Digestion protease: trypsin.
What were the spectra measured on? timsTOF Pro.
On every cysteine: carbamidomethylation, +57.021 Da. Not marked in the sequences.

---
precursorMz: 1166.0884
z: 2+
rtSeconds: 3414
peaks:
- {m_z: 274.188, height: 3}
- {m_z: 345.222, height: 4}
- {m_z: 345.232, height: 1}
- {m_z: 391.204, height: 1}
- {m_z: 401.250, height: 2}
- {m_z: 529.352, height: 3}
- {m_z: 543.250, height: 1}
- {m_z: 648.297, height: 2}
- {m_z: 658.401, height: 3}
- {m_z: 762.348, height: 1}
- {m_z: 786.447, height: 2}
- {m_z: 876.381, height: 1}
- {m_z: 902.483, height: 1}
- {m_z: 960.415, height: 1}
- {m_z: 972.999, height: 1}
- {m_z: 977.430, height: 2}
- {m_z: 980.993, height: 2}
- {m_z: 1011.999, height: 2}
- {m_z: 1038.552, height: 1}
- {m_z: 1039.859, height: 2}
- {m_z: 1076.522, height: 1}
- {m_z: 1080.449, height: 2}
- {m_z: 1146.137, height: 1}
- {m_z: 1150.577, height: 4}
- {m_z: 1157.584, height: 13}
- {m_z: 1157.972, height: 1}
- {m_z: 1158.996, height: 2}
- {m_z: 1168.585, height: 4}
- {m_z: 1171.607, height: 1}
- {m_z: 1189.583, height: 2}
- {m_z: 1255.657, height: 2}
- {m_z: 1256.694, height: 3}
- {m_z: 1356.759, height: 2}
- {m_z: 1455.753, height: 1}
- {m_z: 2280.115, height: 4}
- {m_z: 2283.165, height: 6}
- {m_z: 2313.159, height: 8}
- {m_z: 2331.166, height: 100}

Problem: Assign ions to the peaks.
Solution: 274.188 -> y2, 345.222 -> y3, 529.352 -> y5, 648.297 -> b5, 762.348 -> b6, 786.447 -> y7, 876.381 -> b7, 960.415 -> b8-NH3, 977.430 -> b8, 980.993 -> y17 2+, 1157.584 -> precursor-NH3 2+, 1189.583 -> b10, 1255.657 -> y11, 2331.166 -> precursor

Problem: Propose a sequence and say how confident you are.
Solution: EQLYNNNTVINQNEQALAVR
Confidence: high
Alternative assignments: none

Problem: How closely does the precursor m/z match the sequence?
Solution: The error is +0.3 ppm relative to the theoretical m/z of 1166.0880.

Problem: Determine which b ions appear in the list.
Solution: b5, b6, b7, b8 and b10.

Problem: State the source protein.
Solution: Protein involved in gliding motility SprA (SAMN05444388_101261, A0A1M5G5I4), residues 1312 to 1331.

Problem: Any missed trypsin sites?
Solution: None present.